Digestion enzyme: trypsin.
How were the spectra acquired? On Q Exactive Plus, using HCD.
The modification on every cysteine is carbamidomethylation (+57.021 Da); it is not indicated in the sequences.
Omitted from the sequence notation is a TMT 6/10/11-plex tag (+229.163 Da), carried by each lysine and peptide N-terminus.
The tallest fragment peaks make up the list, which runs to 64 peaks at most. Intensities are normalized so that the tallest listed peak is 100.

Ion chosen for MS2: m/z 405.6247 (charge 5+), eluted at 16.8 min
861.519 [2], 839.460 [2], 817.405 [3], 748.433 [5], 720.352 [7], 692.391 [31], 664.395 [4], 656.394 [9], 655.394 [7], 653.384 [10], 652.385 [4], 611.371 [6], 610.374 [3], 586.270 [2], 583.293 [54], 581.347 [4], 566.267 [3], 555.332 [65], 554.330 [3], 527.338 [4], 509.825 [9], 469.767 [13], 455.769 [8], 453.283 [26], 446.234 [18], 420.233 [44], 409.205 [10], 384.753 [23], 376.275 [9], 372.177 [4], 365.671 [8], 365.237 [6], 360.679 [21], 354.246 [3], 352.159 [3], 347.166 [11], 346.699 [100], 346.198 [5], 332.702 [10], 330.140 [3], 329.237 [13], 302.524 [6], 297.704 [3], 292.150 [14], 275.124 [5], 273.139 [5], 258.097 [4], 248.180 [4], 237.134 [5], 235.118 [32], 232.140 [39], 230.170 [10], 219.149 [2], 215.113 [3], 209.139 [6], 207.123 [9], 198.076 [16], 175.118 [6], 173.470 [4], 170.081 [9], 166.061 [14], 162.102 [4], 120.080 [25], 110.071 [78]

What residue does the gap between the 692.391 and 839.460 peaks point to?
Gap: 147.069 | Match: phenylalanine (F) | Residue mass: 147.068

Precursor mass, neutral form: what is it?
2023.087 Da, which is the difference m/z − 1.00728 multiplied by 5.

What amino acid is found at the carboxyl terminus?
Arginine, written R.

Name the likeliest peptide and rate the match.
VPEHFVIGVPHHVDGR (0.99)

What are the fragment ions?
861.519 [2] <?>, 839.460 [2] <b5>, 817.405 [3] <y7>, 748.433 [5] <?>, 720.352 [7] <y6>, 692.391 [31] <b4>, 664.395 [4] <a4>, 656.394 [9] <?>, 655.394 [7] <?>, 653.384 [10] <?>, 652.385 [4] <?>, 611.371 [6] <?>, 610.374 [3] <?>, 586.270 [2] <PHHVD internal>, 583.293 [54] <y5>, 581.347 [4] <?>, 566.267 [3] <y5-NH3>, 555.332 [65] <b3>, 554.330 [3] <?>, 527.338 [4] <a3>, 509.825 [9] <?>, 469.767 [13] <b6++>, 455.769 [8] <?>, 453.283 [26] <?>, 446.234 [18] <y4>, 420.233 [44] <b5++>, 409.205 [10] <y7++>, 384.753 [23] <?>, 376.275 [9] <?>, 372.177 [4] <PHH internal>, 365.671 [8] <?>, 365.237 [6] <?>, 360.679 [21] <y6++>, 354.246 [3] <?>, 352.159 [3] <HVD internal>, 347.166 [11] <y3>, 346.699 [100] <b4++>, 346.198 [5] <?>, 332.702 [10] <?>, 330.140 [3] <y3-NH3>, 329.237 [13] <b1>, 302.524 [6] <?>, 297.704 [3] <?>, 292.150 [14] <y5++>, 275.124 [5] <HH internal>, 273.139 [5] <y7+++>, 258.097 [4] <?>, 248.180 [4] <?>, 237.134 [5] <HV internal>, 235.118 [32] <PH internal>, 232.140 [39] <y2>, 230.170 [10] <whole tag>, 219.149 [2] <?>, 215.113 [3] <y2-NH3>, 209.139 [6] <HV-CO internal>, 207.123 [9] <PH-CO internal>, 198.076 [16] <?>, 175.118 [6] <y1>, 173.470 [4] <?>, 170.081 [9] <?>, 166.061 [14] <?>, 162.102 [4] <?>, 120.080 [25] <immonium F>, 110.071 [78] <immonium H>